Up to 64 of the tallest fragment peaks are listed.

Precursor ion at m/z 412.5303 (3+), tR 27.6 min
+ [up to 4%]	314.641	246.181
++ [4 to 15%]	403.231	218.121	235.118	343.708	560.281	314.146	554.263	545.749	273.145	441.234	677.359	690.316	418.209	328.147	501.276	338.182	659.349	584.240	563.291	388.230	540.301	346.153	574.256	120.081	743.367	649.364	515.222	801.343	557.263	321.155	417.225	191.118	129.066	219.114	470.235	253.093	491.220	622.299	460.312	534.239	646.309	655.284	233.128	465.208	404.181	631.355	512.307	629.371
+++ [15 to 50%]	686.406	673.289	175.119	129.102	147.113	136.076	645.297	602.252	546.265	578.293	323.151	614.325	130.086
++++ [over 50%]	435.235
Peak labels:
* 175.119 = y1 +R
* 338.182 = y2 +Y
* 435.235 = y3 +P
* 218.121 = y3++
* 563.291 = y4 +Q
* 554.263 = y9++
* 129.066 = b2 +GA
* 515.222 = b5 +DRD
* 602.252 = b6 +S
* 673.289 = b7 +A
* 801.343 = b8 +Q
* 321.155 = y2-NH3
* 417.225 = y3-H2O
* 418.209 = y3-NH3
* 546.265 = y4-NH3
* 545.749 = y9-NH3++
* 584.240 = b6-H2O
* 655.284 = b7-H2O
* 574.256 = a6
* 645.297 = a7
* 136.076 = imm. Y
Possible peptides:
1. GADRDSAQPYR (confidence 99%)
Mods: none
Molecular formula: C50H78N18O19
Calculated monoisotopic mass: 1234.5691 Da
Mass error: +0.0 ppm
Intensity explained: 47%
Bond coverage: 7 of 10
Measured neutral mass: 1234.569 Da
Order not shown by the fragments: G1-A2, D3-D5

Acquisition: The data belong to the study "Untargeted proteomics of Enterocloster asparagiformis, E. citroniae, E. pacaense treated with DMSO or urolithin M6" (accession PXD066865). Conditions of this sample: material: cell lysate; treatment: vehicle (DMSO); time: 4 h. The proteins were cleaved with trypsin. Spectra from Orbitrap Fusion.